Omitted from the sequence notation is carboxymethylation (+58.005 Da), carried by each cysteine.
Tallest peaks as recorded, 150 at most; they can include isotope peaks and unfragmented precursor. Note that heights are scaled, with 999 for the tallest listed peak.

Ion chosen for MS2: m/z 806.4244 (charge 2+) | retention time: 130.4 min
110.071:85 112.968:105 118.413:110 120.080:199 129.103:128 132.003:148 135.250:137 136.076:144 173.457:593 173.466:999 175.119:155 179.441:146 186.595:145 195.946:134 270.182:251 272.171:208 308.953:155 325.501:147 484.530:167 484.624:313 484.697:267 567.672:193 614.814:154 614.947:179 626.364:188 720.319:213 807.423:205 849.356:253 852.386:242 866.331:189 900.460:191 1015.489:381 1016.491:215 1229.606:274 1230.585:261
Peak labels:
175.12 → y1 +R
272.17 → y2 +P
626.36 → y6
900.46 → y8 +LC
1015.49 → y9 +D
270.18 → b3 +VGI
129.10 → a2
1016.49 → y9 isotope
Call: VGILDVDLCGPSIPR
Conf.: secure
Also possible: n/a
Molecular formula: C70H118N18O23S; Precursor error: +0.3 ppm; Explained intensity: 22%; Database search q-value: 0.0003; Protein match: Cytosolic Fe-S cluster assembly factor NUBP2 (NUBP2, Q9Y5Y2); Position in protein: 46-60; Neutral mass: 1610.834 Da; Stretches of unproven order: V1-I3, L4-V6, L8-C9, G10-I13

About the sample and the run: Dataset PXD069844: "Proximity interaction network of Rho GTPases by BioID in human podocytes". Sample source (organism): Homo sapiens. Sample conditions: material: immortalized podocytes, streptavidin pulldown; treatment: BioID bait Cdc42; genotype: wild type. Digest: trypsin. Instrument used: Orbitrap Fusion.